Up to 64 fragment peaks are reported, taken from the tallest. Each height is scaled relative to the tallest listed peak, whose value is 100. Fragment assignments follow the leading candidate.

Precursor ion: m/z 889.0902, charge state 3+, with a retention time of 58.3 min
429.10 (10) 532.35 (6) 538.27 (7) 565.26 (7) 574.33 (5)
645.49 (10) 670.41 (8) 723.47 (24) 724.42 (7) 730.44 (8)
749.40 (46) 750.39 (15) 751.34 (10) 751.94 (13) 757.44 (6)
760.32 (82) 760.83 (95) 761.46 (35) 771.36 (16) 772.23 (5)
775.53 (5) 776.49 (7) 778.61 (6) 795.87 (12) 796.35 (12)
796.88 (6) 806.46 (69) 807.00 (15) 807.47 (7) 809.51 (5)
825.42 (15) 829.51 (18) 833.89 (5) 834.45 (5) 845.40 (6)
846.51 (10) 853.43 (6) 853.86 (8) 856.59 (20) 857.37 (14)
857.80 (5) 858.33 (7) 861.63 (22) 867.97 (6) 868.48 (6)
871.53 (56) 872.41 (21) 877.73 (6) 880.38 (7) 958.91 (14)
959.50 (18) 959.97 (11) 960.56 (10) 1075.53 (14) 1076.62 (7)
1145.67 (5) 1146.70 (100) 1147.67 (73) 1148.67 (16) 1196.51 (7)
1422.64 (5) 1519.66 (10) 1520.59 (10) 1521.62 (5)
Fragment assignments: {"1146.70": "b8", "760.32": "y14++", "1147.67": "b8 M+1", "749.40": "y7", "861.63": "b5", "750.39": "y7 M+1", "1075.53": "b7", "795.87": "y15++", "1520.59": "y14 M+1", "645.49": "b3", "1519.66": "y14", "565.26": "y5", "1076.62": "b7 M+1", "1196.51": "y11", "853.43": "y16++", "532.35": "b2", "1422.64": "y13"}
Top hit: [TMTpro]-VQISEVDAPPEGDQM[Oxidation]PSSTDSR
Conf.: 90%
Modifications: a TMTpro tag on the N-terminus and oxidation on M15 | Chemical formula: C103[13C]7H178N28[15N]2O44S | Mass error: -0.8 ppm | Matched intensity: 39% | Backbone bonds with an ion: 10 of 21 | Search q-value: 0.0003 | Taxon: Homo sapiens | Observed mass: 2664.249 Da | Residues whose order the peaks leave open: V1-Q2, S4-E5, P10-E11, G12-M15, P16-S17, S18-R22

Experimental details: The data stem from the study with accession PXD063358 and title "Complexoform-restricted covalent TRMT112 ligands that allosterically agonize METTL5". Organism(s): Homo sapiens. Chemical proteomic (activity-based protein profiling) study of bicyclopyrrolidine acrylamide stereoprobes to find proteins they engage stereoselectively in human cancer cells, leading to a TRMT112 ligand that acts only in the METTL5 complex. These runs are fractions of one TMT multiplex from protein-directed ABPP in Ramos cells pretreated with non-alkyne competitors or DMSO and then with stereomatched alkyne probes. The sample: strain: Ramos; material: cells; extract: streptavidin enrichment of probe-labelled proteins (protein-directed ABPP); method: TMT multiplex, MS3, Orbitrap; multiplexed conditions: DMSO or competitors FWG-1A, FWG-1B, FWG-2A, FWG-2B (50 µM, 3 h) followed by alkyne probes FWG-3A, FWG-3B, FWG-4A, FWG-4B (10 µM, 1 h); fraction: 03. Proteins were proteolysed with trypsin. Fragmentation type: CID. MS2 resolution: low (0.5 m/z tolerance).